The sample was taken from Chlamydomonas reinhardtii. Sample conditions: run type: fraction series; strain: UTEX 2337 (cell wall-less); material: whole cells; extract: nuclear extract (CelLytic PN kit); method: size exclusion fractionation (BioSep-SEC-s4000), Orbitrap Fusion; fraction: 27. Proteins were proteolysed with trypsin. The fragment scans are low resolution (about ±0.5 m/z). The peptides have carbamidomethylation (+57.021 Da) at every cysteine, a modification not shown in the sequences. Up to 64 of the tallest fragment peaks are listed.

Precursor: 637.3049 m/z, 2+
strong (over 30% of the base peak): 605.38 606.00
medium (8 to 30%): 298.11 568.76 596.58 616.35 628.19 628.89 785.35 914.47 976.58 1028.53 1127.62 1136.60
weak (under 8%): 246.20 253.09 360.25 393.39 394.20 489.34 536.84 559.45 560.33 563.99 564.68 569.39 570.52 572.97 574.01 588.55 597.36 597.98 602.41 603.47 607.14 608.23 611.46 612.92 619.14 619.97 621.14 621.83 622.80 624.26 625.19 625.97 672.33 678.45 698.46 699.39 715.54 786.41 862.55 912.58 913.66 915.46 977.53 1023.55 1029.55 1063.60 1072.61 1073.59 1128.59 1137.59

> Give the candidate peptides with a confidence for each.
HCNM(+15.99)ILENVK, 99%

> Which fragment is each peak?
246.20 = y2, 360.25 = y3, 489.34 = y4, 602.41 = y5, 715.54 = y6, 862.55 = y7, 976.58 = y8, 1136.60 = y9, 568.76 = y9++, 298.11 = b2, 672.33 = b5, 785.35 = b6, 914.47 = b7, 1028.53 = b8, 1127.62 = b9, 698.46 = y6-NH3, 628.19 = precursor-H2O++, 603.47 = y5 isotope, 699.39 = y6-NH3 isotope, 786.41 = b6 isotope, 915.46 = b7 isotope, 977.53 = y8 isotope, 1029.55 = b8 isotope, 1128.59 = b9 isotope, 1137.59 = y9 isotope

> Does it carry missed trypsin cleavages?
None were missed.

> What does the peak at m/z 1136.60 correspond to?
m/z 1136.60 = y9; the last 9 residues (CNMILENVK), charge 1+.

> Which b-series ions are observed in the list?
b2, b5, b6, b7, b8 and b9.

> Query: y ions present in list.
y2, y3, y4, y5, y6, y7, y8 and y9.